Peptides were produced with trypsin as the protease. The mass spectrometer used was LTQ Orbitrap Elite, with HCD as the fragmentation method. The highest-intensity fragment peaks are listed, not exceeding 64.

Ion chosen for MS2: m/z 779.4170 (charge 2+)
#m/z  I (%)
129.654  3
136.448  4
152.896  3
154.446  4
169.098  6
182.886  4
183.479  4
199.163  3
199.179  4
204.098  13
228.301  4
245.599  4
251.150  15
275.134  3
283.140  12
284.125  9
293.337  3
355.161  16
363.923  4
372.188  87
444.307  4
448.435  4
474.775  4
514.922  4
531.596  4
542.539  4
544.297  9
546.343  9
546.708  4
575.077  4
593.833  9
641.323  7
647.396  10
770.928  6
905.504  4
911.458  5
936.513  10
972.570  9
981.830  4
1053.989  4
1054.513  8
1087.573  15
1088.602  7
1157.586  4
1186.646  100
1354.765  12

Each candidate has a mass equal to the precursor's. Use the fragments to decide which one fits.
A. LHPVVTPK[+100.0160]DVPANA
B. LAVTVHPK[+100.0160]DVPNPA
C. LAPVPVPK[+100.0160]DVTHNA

Answer: A
Matches among the b and y ions: 12 for A, 0 for B and 1 for C.

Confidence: highly likely
Fragment annotation: 169.10 -> internal PA, 204.10 -> y2, 251.15 -> b2, 275.13 -> y3, 283.14 -> internal PAN, 355.16 -> y4-NH3, 372.19 -> y4, 544.30 -> b9++, 546.34 -> b5, 593.83 -> b10++, 647.40 -> b6, 911.46 -> y8, 972.57 -> b8, 1087.57 -> b9, 1186.65 -> b10